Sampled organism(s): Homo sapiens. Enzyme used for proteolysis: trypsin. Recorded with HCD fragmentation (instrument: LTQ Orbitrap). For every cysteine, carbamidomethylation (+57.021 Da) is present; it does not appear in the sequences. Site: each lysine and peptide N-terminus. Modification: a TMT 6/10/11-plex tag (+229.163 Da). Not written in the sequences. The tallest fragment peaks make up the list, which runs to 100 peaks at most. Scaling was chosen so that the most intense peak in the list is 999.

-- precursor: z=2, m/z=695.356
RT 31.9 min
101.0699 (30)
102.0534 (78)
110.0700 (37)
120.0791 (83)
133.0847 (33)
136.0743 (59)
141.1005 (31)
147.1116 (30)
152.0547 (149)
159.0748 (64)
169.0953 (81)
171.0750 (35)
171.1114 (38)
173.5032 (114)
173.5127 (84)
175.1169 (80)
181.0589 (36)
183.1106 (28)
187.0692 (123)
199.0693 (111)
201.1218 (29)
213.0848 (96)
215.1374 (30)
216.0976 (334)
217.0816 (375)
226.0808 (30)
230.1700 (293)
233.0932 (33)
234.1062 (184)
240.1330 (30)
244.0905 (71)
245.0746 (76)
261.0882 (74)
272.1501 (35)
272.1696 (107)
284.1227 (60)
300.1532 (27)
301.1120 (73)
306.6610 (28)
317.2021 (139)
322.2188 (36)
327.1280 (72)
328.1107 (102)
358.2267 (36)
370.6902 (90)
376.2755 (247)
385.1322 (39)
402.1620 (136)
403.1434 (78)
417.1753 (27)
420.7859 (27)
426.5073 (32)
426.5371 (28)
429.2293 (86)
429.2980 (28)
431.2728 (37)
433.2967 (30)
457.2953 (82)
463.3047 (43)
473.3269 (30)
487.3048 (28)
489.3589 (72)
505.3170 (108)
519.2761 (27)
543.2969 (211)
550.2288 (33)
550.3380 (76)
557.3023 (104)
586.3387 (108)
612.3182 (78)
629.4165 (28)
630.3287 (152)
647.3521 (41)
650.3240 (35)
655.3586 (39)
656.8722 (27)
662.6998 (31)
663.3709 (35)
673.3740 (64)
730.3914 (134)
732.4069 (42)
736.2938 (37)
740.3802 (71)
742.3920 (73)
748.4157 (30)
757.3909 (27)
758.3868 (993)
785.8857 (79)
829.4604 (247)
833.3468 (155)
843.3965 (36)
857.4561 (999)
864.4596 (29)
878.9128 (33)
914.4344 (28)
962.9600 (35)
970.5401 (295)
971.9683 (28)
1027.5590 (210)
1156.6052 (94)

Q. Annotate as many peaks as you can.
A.
234.1062  y(2) +NT
317.2021  b(1) +S
543.2969  b(3) +PE
630.3287  b(4) +S
758.3868  b(5) +Q
857.4561  b(6) +V
970.5401  b(7) +I
1027.5590  b(8) +G
1156.6052  b(9) +E
102.0534  y(1)-H2O
216.0976  y(2)-H2O
217.0816  y(2)-NH3
402.1620  y(4)-H2O
403.1434  y(4)-NH3
612.3182  b(4)-H2O
740.3802  b(5)-H2O
730.3914  a(5)
829.4604  a(6)
159.0748  internal GE-CO
171.1114  internal IG
187.0692  internal GE
226.0808  internal EN-H2O
244.0905  internal EN
300.1532  internal IGE
301.1120  internal GEN
101.0699  imm. Q
230.1700  cleaved tag

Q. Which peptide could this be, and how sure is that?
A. SPESQVIGENT [0.99]